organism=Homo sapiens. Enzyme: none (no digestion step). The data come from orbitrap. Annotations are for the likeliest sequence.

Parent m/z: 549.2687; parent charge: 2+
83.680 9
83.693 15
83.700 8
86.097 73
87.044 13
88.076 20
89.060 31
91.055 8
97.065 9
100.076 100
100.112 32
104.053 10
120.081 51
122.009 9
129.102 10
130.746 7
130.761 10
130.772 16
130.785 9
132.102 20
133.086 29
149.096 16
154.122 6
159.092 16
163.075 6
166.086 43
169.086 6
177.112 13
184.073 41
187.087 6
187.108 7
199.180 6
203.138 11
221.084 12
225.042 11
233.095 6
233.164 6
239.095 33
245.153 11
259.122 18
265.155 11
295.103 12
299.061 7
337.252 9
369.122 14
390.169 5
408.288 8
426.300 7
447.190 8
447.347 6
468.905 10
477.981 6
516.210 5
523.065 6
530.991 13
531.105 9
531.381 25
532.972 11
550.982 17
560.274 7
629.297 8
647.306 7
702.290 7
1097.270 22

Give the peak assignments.
imm L/I 86.10, imm F 120.08, y1 166.09, imm W 159.09, y2 265.16, imm M 104.05, b6-H2O 629.30, b4 447.19, b6 647.31, b5 560.27, b3 390.17

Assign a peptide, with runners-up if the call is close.
M[+15.9949]ELGLSWVF
Reliability: 0.99

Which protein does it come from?
Immunoglobulin heavy variable 3-7 (IGHV3-7, P01780), residues 1 to 9; number of other genes with the same peptide: 1.

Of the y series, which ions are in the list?
y1 and y2.